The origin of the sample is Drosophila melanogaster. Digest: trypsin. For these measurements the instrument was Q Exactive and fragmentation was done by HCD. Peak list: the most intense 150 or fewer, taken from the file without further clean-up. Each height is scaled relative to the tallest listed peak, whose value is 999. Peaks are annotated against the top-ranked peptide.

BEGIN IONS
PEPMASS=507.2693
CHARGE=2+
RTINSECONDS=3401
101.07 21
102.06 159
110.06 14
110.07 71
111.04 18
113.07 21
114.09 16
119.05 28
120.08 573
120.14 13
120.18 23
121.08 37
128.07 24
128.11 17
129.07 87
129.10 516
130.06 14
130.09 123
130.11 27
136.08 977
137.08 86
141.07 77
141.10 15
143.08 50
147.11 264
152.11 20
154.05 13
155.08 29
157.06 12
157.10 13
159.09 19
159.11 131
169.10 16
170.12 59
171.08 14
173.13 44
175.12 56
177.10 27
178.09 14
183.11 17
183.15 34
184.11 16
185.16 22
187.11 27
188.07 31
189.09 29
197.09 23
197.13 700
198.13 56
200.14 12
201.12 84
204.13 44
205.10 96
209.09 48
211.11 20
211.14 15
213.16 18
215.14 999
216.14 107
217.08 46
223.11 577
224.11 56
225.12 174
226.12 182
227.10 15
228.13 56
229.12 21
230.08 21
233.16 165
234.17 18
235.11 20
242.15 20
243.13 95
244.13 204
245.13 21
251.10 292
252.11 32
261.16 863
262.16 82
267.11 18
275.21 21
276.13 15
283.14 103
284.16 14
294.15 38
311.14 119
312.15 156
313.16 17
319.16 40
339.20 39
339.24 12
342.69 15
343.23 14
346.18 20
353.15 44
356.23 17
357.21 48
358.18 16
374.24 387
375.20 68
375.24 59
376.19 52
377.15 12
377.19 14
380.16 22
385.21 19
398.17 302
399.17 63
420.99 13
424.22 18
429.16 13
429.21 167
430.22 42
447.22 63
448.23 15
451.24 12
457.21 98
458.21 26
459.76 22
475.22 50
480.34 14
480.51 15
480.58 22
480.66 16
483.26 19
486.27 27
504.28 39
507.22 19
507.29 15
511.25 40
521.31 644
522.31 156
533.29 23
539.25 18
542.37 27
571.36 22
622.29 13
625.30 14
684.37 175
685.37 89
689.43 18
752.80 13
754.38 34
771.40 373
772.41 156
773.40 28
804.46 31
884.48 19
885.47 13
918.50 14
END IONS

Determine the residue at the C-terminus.
K, that is, lysine.

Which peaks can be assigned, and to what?
* 147.11 = y1
* 261.16 = y2
* 374.24 = y3
* 521.31 = y4
* 684.37 = y5
* 342.69 = y5++
* 771.40 = y6
* 884.48 = y7
* 243.13 = b2
* 129.10 = y1-H2O
* 130.09 = y1-NH3
* 244.13 = y2-NH3
* 356.23 = y3-H2O
* 357.21 = y3-NH3
* 504.28 = y4-NH3
* 754.38 = y6-NH3
* 225.12 = b2-H2O
* 312.15 = b3-H2O
* 475.22 = b4-H2O
* 622.29 = b5-H2O
* 102.06 = a1
* 215.14 = a2
* 173.13 = LS-CO internal
* 183.11 = LS-H2O internal
* 200.14 = LN-CO internal
* 201.12 = LS internal
* 223.11 = SY-CO internal
* 228.13 = LN internal
* 251.10 = SY internal
* 283.14 = YF-CO internal
* 311.14 = YF internal
* 375.20 = FLN internal
* 380.16 = SYF-H2O internal
* 398.17 = SYF internal
* 424.22 = YFL internal
* 511.25 = LSYF internal
* 120.08 = F immonium
* 136.08 = Y immonium
* 121.08 = F immonium M+1
* 130.11 = y1-H2O M+1
* 137.08 = Y immonium M+1
* 216.14 = a2 M+1
* 224.11 = SY-CO internal M+1
* 245.13 = y2-NH3 M+1
* 252.11 = SY internal M+1
* 262.16 = y2 M+1
* 313.16 = b3-H2O M+1
* 375.24 = y3 M+1
* 399.17 = SYF internal M+1
* 522.31 = y4 M+1
* 685.37 = y5 M+1
* 772.41 = y6 M+1
* 773.40 = y6 M+2

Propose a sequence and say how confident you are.
ELSYFLNK
Match confidence: firm

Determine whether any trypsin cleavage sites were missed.
It has none.

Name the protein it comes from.
Nucleolar protein 16 (CG11563, Q8MZ24), residues 136 to 143 (shared; other genes: 1).